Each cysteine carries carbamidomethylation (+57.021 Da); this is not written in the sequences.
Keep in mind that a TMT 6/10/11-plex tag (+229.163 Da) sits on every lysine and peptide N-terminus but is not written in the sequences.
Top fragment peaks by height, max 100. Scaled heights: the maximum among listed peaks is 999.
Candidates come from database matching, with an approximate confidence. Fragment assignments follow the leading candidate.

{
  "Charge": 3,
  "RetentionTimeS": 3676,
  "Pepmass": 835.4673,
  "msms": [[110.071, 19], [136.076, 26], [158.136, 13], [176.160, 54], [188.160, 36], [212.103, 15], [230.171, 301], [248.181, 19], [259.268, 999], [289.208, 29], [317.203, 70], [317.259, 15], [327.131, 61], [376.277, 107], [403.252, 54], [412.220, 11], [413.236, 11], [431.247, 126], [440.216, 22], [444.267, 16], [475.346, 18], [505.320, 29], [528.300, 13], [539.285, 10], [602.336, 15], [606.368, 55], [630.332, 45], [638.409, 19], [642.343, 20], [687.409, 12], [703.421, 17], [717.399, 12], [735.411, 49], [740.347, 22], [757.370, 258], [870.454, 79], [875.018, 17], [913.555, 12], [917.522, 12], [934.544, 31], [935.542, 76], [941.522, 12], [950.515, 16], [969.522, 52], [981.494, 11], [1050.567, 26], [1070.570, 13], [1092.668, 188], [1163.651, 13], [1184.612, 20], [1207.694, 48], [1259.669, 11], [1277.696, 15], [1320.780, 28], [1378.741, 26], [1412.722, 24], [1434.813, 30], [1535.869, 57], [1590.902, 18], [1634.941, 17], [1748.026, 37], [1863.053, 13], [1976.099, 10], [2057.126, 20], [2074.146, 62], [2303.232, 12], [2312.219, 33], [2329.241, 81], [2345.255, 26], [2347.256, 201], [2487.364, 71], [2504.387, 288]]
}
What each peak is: y1 +K at 376.277, y2 +E at 505.320, y3 +T at 606.368, y4 +E at 735.411, y5 +K at 1092.668, y6 +D at 1207.694, y7 +I at 1320.780, y8 +N at 1434.813, y9 +T at 1535.869, y10 +V at 1634.941, y11 +L at 1748.026, y12 +D at 1863.053, y14 +PN at 2074.146, b1 +S at 317.203, b2 +N at 431.247, b3 +P at 528.300, b4 +N at 642.343, b5 +D at 757.370, b6 +L at 870.454, b7 +V at 969.522, b8 +T at 1070.570, b9 +N at 1184.612, b11 +ID at 1412.722, y4-H2O at 717.399, y14-NH3 at 2057.126, b2-H2O at 413.236, b5-NH3 at 740.347, a1 at 289.208, a2 at 403.252, a7 at 941.522, p at 2504.387, int PND at 327.131, int PNDL at 440.216, int PNDLV at 539.285, int DKE at 602.336, intact tag at 230.171
Top hit: SNPNDLVTNIDKETEK
Confidence: near certain
Other possibilities: none in contention
Formula: C99[13C]12H185N24[15N]3O37
Calculated monoisotopic mass: 2503.3738 Da
Mass error: +2.5 ppm
Matched intensity: 52%
Order not fixed by the main ion series: none

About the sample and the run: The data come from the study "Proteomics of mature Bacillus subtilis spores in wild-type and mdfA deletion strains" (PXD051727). The sample comes from Bacillus subtilis PY79. Experimental condition: strain: PY79; material: mature spores; extract: high pH reversed-phase peptide fraction; fraction: 3. Digestion of the proteins employed trypsin. The measurements were made on Orbitrap Fusion.